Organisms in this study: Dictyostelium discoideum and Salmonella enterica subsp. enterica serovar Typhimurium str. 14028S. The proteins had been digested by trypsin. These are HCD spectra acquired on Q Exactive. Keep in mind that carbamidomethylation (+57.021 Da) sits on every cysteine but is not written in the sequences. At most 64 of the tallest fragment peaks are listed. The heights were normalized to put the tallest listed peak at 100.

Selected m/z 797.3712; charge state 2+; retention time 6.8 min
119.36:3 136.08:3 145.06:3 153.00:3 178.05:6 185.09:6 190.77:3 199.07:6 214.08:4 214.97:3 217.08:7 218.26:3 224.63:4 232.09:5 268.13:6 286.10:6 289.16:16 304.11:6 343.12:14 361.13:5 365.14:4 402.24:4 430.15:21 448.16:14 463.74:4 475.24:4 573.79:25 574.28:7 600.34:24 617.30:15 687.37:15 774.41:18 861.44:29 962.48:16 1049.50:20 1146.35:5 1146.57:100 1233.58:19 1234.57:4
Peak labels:
y3 +GGR: 289.16
y4 +L: 402.24
y6 +PT: 600.34
y7 +S: 687.37
y8 +S: 774.41
y9 +S: 861.44
y10 +T: 962.48
y11 +S: 1049.50
y12 +P: 1146.57
y12^2: 573.79
y13 +S: 1233.58
y13^2: 617.30
b2 +SG: 145.06
b3 +S: 232.09
b4 +E: 361.13
b5 +S: 448.16
b3-H2O: 214.08
b4-H2O: 343.12
b5-H2O: 430.15
internal SP: 185.09
internal SE-H2O: 199.07
internal SE: 217.08
internal SES-H2O: 286.10
internal SES: 304.11
Proposed sequence: SGSESPSTSSSPTLGGR [99%]
Modified residues: none; Molecular formula: C62H104N20O29; Monoisotopic mass: 1592.7278 Da; Error: +0.0 ppm; Matched intensity: 86%; Backbone bonds with an ion: 12 of 16; Source protein: Phosphatidylinositol-4-phosphate 5-kinase family protein (DDB_G0272638, Q556H0); Organism: Dictyostelium discoideum; Neutral mass: 1592.728 Da; Residues whose order the peaks leave open: S1-G2, P12-T13, G15-R17